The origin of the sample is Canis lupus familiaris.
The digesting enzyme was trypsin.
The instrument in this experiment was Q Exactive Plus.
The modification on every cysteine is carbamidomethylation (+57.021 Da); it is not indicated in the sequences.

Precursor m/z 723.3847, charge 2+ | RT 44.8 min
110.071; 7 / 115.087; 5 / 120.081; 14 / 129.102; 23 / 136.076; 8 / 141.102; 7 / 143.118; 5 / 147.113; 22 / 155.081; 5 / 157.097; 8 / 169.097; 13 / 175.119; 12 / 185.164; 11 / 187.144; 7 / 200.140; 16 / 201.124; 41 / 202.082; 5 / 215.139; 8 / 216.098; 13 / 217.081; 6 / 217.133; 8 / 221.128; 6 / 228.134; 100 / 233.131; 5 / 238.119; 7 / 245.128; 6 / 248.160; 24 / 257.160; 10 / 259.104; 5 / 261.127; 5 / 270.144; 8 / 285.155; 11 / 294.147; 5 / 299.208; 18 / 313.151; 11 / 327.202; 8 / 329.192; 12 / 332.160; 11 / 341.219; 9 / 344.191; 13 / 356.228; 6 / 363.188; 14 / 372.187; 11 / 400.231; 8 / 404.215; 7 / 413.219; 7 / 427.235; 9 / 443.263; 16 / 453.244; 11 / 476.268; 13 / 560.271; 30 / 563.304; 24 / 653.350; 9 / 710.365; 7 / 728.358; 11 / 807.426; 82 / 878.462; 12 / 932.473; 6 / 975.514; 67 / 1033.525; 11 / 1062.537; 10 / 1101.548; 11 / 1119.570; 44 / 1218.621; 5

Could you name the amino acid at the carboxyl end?
K = lysine.

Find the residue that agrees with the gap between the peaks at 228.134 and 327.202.
The separation is 99.068, consistent with valine (V) at residue mass 99.068.

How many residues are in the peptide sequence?
It contains 15 residues.

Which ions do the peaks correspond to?
147.113 → y1 +K
248.160 → y2 +T
363.188 → y3 +D
476.268 → y4 +I
563.304 → y5 +S
710.365 → y6 +F
807.426 → y7 +P
404.215 → y7++
878.462 → y8 +A
975.514 → y9 +P
1062.537 → y10 +S
1119.570 → y11 +G
228.134 → b3 +GGL
327.202 → b4 +V
129.102 → y1-H2O
1101.548 → y11-H2O
453.244 → b6-H2O
200.140 → a3
299.208 → a4
141.102 → int(PA-CO)
157.097 → int(VG)
169.097 → int(PA)
201.124 → int(SI)
217.081 → int(DT)
217.133 → int(PF-CO)
245.128 → int(PF)
313.151 → int(GSPA)
332.160 → int(PFS)
413.219 → int(PAPF)
560.271 → int(PFSID)
120.081 → F immonium

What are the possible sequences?
1. GGLVGSPAPFSIDTK (99%)

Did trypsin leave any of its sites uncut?
Zero missed sites.

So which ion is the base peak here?
The identity of the m/z 228.134 peak is b3: the first 3 residues (GGL), charge 1+.

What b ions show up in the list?
b3 and b4.

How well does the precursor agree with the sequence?
The deviation from the calculated m/z of 723.3854 is -0.9 ppm.